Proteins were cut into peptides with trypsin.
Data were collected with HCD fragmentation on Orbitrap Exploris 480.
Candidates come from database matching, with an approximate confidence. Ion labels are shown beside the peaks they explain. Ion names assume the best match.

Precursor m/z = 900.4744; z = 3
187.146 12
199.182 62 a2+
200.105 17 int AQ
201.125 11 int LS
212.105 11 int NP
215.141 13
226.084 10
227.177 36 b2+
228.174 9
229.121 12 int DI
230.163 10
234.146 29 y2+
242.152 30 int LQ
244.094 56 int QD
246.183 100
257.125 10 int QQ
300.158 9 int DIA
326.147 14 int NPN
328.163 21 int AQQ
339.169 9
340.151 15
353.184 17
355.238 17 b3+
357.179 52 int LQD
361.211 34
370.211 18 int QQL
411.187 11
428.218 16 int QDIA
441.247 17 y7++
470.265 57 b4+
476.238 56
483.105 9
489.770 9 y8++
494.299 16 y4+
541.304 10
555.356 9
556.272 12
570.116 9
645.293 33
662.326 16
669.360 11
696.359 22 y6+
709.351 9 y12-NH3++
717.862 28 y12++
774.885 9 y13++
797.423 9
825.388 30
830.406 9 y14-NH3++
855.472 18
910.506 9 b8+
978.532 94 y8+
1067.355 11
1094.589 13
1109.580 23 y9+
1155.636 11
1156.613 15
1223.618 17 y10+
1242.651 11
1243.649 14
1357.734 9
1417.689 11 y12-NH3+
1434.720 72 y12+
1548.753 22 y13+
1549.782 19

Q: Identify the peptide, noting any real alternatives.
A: {"ILQDIAQQLQNPNNMPK[+57.0215]SDFLSK": 0.85, "something unlisted": 0.15}

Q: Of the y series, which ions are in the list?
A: y2, y4, y6, y7, y8, y9, y10, y12 and y13.

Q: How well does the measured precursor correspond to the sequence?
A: Computed m/z 900.4656, giving +9.8 ppm error.

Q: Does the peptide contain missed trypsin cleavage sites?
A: Missed cleavages: none.

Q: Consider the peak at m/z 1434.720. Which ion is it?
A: m/z 1434.720 is assigned as y12+, that is, the last 12 residues (PNNMPKSDFLSK), charge 1+.